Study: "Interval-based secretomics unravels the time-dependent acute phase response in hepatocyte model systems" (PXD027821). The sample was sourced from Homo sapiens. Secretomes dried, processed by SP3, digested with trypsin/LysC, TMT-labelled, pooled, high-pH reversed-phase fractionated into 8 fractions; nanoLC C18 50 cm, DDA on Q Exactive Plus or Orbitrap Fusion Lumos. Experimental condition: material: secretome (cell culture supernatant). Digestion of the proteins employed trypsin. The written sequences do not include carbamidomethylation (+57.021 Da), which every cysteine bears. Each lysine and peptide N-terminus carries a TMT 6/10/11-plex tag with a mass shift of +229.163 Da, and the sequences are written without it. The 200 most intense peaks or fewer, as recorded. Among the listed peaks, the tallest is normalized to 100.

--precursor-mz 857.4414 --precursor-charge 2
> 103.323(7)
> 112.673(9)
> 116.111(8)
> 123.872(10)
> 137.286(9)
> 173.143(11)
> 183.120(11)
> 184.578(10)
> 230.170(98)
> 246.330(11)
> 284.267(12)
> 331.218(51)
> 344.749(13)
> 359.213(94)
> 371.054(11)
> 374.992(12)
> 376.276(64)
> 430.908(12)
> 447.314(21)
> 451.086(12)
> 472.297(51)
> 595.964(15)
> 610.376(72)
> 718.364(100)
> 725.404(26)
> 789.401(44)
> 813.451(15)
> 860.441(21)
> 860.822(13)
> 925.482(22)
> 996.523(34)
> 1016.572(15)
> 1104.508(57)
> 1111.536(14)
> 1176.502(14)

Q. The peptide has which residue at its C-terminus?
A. Lysine (K)

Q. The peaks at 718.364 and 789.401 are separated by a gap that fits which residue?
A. That is a gap of 71.037, so it matches alanine (A) (residue mass 71.037).

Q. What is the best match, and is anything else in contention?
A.
1) EIMDAAEDYAK [0.99]

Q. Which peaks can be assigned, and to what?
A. y1+ +K (376.276); y2+ +A (447.314); y3+ +Y (610.376); y4+ +D (725.404); y6+ +AE (925.482); y7+ +A (996.523); b1+ +E (359.213); b2+ +I (472.297); b4+ +MD (718.364); b5+ +A (789.401); b6+ +A (860.441); b8+ +ED (1104.508); a1+ (331.218); cleaved tag (230.170)

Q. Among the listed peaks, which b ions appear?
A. b1, b2, b4, b5, b6 and b8.

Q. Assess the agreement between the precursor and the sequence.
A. The error is -0.8 ppm relative to the theoretical m/z of 857.4421.

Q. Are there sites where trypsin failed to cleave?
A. Missed sites: 0.